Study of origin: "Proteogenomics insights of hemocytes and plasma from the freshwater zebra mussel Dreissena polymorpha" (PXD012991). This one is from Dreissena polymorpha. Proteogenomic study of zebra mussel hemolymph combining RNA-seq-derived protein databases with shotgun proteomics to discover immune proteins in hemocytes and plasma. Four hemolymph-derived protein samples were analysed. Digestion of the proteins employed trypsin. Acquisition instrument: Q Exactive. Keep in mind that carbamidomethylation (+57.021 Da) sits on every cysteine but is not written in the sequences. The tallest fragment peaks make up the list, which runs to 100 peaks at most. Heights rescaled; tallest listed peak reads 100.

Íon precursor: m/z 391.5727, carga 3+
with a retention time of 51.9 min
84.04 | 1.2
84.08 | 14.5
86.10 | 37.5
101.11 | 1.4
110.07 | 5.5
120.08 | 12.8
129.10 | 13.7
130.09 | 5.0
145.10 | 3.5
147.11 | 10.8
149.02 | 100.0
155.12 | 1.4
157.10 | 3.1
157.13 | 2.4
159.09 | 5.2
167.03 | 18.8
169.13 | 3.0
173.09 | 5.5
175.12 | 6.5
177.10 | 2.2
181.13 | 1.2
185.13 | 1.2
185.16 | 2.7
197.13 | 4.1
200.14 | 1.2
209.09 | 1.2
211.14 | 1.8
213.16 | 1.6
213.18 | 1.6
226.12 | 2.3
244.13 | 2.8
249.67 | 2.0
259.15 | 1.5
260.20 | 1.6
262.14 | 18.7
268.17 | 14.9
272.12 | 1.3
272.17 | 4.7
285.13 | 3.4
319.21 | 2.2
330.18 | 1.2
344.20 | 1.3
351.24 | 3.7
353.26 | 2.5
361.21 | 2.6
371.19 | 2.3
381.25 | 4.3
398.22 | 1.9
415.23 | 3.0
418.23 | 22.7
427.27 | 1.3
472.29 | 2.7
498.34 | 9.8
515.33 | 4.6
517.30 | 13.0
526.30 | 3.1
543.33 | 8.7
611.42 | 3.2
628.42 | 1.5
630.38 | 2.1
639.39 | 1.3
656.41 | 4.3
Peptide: KFPVAIVGVDK (confident, 99%)
Chemical formula: C56H93N13O14; Precursor error: -0.2 ppm; Bonds covered: 7 of 10; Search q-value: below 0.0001
Assignments:
147.11 → y1
262.14 → y2
361.21 → y3
418.23 → y4
517.30 → y5
259.15 → y5(2+)
630.38 → y6
472.29 → b4
543.33 → b5
272.17 → b5(2+)
656.41 → b6
129.10 → y1-H2O
130.09 → y1-NH3
244.13 → y2-H2O
526.30 → b5-NH3
639.39 → b6-NH3
101.11 → a1
515.33 → a5
628.42 → a6
268.17 → PVA internal
272.12 → GVD internal
344.20 → FPV internal
371.19 → VGVD internal
381.25 → PVAI internal
415.23 → FPVA internal
84.08 → immonium K-NH3
86.10 → immonium L/I
120.08 → immonium F